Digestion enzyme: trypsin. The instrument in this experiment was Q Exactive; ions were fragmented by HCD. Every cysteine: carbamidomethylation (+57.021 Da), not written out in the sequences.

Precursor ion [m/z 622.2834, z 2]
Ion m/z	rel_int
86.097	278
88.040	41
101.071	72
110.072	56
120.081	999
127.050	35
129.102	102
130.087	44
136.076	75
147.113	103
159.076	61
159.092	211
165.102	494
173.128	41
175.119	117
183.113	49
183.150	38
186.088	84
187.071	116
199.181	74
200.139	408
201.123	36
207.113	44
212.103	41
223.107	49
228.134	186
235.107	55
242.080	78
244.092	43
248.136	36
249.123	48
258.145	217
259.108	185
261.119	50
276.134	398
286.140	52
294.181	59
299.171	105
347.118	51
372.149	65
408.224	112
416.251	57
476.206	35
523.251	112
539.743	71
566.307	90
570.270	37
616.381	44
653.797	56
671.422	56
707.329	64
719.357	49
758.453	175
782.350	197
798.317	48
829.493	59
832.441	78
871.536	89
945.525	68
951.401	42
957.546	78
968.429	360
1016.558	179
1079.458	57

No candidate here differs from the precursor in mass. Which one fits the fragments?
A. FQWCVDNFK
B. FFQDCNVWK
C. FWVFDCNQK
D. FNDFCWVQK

Result: A, FQWCVDNFK. For the b and y ions, the match counts are 7 for A, 1 for B, 1 for C and 1 for D.

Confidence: 99%
Assignments: y_1 = 147.113 | y_2 = 294.181 | y_3 = 408.224 | y_4 = 523.251 | y_6 = 782.350 | y_7 = 968.429 | b_2 = 276.134 | y_1-H2O = 129.102 | y_1-NH3 = 130.087 | y_7-NH3 = 951.401 | y_7-NH3(2+) = 476.206 | y_8-H2O(2+) = 539.743 | b_2-NH3 = 259.108 | a_2 = 248.136 | internal WC = 347.118 | imm D = 88.040 | imm Q = 101.071 | imm F = 120.081 | imm W = 159.092